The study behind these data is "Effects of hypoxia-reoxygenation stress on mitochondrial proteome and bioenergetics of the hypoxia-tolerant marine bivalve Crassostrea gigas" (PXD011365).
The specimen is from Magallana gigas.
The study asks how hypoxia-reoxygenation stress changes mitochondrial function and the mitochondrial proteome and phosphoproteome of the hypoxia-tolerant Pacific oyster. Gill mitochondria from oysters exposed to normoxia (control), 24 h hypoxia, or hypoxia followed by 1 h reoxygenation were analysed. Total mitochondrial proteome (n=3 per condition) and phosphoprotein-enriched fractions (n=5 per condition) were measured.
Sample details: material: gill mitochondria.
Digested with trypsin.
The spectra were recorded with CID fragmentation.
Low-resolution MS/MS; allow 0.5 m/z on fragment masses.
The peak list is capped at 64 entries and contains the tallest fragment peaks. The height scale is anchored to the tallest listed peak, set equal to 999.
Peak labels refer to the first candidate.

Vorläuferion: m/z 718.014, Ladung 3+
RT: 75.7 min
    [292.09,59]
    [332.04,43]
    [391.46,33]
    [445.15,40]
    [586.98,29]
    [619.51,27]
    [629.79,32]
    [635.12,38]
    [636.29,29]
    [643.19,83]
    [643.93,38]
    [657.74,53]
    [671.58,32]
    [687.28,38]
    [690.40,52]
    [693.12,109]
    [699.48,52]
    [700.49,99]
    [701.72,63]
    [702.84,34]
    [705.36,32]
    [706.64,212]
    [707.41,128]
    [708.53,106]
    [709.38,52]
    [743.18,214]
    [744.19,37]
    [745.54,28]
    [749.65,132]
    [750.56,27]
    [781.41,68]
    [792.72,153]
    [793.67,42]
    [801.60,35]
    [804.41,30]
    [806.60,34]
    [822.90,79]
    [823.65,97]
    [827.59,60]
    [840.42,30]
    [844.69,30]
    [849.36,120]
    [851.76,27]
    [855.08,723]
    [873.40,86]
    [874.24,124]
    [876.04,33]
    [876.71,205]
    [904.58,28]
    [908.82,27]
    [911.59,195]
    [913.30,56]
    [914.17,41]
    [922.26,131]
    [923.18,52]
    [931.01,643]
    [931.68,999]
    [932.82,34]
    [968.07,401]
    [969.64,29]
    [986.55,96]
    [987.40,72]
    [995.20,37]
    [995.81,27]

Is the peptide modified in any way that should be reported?
No modification to report.

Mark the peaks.
ion	m/z
b2	292.09
y11(2+)	693.12
y12(2+)	749.65
y6	781.41
y13(2+)	822.90
y14(2+)	873.40
y15(2+)	931.01
y16(2+)	995.20

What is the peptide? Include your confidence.
YQDTFIFDIIDYEDAKR
Certainty: high
Competing matches: none in contention

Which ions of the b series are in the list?
b2.

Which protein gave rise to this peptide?
von Willebrand factor A domain-containing protein 3B (CGI_10014264, K1QR88), residues 385 to 401 (shared; other genes: 2).